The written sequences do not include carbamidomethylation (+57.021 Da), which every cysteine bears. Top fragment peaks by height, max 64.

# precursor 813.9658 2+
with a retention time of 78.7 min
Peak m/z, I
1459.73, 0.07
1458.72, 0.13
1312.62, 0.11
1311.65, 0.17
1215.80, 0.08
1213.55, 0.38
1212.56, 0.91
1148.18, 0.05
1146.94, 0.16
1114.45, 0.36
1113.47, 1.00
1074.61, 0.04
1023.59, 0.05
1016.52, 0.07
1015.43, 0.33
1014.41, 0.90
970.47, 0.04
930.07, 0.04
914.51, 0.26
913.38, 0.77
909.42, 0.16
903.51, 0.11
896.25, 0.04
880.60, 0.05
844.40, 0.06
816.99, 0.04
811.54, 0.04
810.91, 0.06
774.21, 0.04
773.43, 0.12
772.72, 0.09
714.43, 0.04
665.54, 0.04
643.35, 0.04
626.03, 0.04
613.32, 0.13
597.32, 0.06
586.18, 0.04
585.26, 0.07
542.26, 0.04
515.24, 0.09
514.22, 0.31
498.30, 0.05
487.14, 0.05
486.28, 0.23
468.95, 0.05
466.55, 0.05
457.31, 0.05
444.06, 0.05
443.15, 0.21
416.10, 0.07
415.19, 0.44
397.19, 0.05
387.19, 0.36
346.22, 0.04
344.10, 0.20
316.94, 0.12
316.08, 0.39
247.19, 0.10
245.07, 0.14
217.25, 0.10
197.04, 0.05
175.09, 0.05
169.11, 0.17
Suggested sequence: APFVVVTPNSEIVVR (99%)
PTMs: none | Chemical formula: C75H123N19O21 | Calculated mass: 1625.9141 Da | Precursor mass error: +1.8 ppm | Explained intensity: 75% | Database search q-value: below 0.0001 | Stretches of unproven order: A1-P2, N9-E11, I12-V14
Annotation: 169.11 -> b2 | 175.09 -> y1 | 316.08 -> b3 | 387.19 -> a4 | 397.19 -> b4-H2O | 415.19 -> b4 | 416.10 -> b4 13C | 457.31 -> y8²⁺ | 486.28 -> y4 | 487.14 -> y4 13C | 514.22 -> b5 | 515.24 -> b5 13C | 585.26 -> a6 | 597.32 -> y5-H2O | 613.32 -> b6 | 714.43 -> b7 | 811.54 -> b8 | 913.38 -> y8 | 914.51 -> y8 13C | 1014.41 -> y9 | 1015.43 -> y9 13C | 1113.47 -> y10 | 1114.45 -> y10 13C | 1212.56 -> y11 | 1213.55 -> y11 13C | 1311.65 -> y12 | 1312.62 -> y12 13C | 1458.72 -> y13 | 1459.73 -> y13 13C

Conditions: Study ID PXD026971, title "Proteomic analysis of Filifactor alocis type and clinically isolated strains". The sample was taken from Filifactor alocis. Sample conditions: material: cells; medium: fastidious anaerobe agar; time: 3 days; extract: tryptic digest (PreOmics iST). The sample was digested using trypsin. The mass spectrometer used was Orbitrap Fusion, with HCD as the fragmentation method. Fragments were measured at unit resolution, so match them within 0.5 m/z.